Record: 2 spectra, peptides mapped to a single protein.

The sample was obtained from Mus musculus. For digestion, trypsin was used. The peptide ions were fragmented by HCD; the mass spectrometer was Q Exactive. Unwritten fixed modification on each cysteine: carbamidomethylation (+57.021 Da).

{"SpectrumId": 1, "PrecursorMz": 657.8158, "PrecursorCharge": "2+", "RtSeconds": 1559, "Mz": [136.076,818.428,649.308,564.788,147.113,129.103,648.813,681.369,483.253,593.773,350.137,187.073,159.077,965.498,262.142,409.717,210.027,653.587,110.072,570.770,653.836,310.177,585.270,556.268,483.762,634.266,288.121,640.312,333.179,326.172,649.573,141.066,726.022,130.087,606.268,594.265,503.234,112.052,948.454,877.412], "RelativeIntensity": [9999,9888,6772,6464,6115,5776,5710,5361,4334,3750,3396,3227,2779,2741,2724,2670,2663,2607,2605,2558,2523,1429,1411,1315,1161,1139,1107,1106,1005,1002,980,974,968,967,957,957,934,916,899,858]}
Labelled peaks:
147.113	y1 +K
310.177	y2 +Y
681.369	y5 +SRQ
818.428	y6 +H
409.717	y6^2
965.498	y7 +F
483.253	y7^2
564.788	y8^2 +Y
187.073	b2 +GE
350.137	b3 +Y
634.266	b5 +FH
877.412	b7 +SR
503.234	b8^2 +Q
129.103	y1-H2O
130.087	y1-NH3
556.268	y8-NH3^2
159.077	a2
606.268	a5
648.813	p-H2O^2
649.308	p-NH3^2
110.072	Imm-H
136.076	Imm-Y
Suggested sequence: GEYFHSRQYK (confident)

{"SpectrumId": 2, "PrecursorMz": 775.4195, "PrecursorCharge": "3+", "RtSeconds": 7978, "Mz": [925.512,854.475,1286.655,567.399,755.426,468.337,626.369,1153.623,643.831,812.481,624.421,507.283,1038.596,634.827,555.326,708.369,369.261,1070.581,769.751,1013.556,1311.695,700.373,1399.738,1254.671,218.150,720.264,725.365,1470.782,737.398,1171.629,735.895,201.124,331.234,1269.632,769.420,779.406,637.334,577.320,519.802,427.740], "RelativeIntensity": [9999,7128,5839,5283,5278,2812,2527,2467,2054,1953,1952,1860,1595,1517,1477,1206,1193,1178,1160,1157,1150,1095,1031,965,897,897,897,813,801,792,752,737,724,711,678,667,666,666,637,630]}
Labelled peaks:
218.150	y2 +AK
331.234	y3 +L
555.326	y5 +SH
626.369	y6 +A
854.475	y8 +VE
427.740	y8^2
925.512	y9 +A
1038.596	y10 +I
519.802	y10^2
1153.623	y11 +D
577.320	y11^2
1254.671	y12 +T
1311.695	y13 +G
369.261	b3 +RVL
567.399	b5 +VV
624.421	b6 +G
812.481	b8 +MG
1013.556	b10 +NS
507.283	b10^2
1070.581	b11 +G
1171.629	b12 +T
1286.655	b13 +D
643.831	b13^2
1399.738	b14 +I
700.373	b14^2
1470.782	b15 +A
735.895	b15^2
201.124	y2-NH3
737.398	y7-H2O
1269.632	b13-NH3
634.827	b13-H2O^2
769.420	p-H2O^3
769.751	p-NH3^3
Suggested sequence: RVLVVGMGNSGTDIAVEASHLAK (confident)

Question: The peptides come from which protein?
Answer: Flavin-containing monooxygenase 1 (Fmo1, P50285).

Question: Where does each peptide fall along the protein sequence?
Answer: GEYFHSRQYK (168-177), RVLVVGMGNSGTDIAVEASHLAK (186-208).

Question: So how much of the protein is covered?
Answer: 6%, that is 33 of 532 residues.